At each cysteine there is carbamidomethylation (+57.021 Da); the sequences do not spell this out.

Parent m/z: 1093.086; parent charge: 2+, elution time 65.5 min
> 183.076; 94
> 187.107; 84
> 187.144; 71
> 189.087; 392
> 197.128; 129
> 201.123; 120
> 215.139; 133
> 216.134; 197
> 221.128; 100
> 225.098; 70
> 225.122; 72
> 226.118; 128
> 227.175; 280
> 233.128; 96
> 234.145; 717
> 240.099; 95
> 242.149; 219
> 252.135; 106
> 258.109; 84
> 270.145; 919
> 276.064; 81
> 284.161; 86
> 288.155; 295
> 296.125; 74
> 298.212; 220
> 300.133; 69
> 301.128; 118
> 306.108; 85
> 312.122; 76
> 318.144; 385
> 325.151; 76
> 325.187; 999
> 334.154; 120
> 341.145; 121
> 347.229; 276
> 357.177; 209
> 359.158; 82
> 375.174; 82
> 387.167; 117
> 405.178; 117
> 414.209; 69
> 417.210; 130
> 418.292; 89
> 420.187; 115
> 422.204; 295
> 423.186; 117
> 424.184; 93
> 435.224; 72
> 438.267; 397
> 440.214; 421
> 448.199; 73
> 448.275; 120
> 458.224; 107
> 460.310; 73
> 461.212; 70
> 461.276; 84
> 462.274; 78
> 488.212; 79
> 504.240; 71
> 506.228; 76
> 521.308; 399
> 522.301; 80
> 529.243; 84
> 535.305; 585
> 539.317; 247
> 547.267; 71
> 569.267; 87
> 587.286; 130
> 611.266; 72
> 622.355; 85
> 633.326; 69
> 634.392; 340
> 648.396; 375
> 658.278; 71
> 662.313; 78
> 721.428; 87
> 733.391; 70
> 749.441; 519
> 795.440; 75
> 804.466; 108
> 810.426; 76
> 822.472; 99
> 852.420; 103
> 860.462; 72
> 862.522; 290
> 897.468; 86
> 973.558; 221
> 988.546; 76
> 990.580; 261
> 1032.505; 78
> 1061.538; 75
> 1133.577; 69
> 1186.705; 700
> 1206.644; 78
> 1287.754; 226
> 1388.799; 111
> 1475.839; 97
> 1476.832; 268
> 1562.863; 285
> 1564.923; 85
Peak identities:
y2 +SK: 234.145
y3 +I: 347.229
y4 +T: 448.275
y5 +S: 535.305
y6 +I: 648.396
y7 +T: 749.441
y8 +L: 862.522
y9 +Q: 990.580
y11 +PV: 1186.705
y12 +T: 1287.754
y13 +T: 1388.799
y14 +S: 1475.839
y15 +S: 1562.863
b2 +ST: 189.087
b3 +V: 288.155
y2-H2O: 216.134
y9-NH3: 973.558
y17-NH3++: 897.468
b3-H2O: 270.145
b4-H2O: 357.177
b5-H2O: 458.224
internal-VS: 187.107
internal-LT-CO: 187.144
internal-PV: 197.128
internal-TV: 201.123
internal-LT: 215.139
internal-QL: 242.149
internal-PVQ: 325.187
internal-STFS: 423.186
internal-VSTF: 435.224
internal-PVQL: 438.267
internal-PVQLT: 539.317
ID: STVSTFSSTTPVQLTISTISK, 0.99
Source protein: Uncharacterized protein (LMXM_29_0805, E9B0K8)
Residues: 111-131
Organism: Leishmania mexicana
Measured neutral mass: 2184.157 Da
Stretches of unproven order: S1-T2, S4-F6, P11-V12, S20-K21

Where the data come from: The sample was taken from Leishmania mexicana MHOM/GT/2001/U1103. Recorded for this sample: strain: MHOM/GT/2001/U1103 Cas9 T7; material: flagellar skeletons (axonemes) of promastigotes; genotype: parental (Cas9 T7); extract: detergent- and salt-insoluble flagellar skeleton fraction. Protein digestion was performed with trypsin. Peptides were fragmented with HCD and the spectra were recorded on Q Exactive.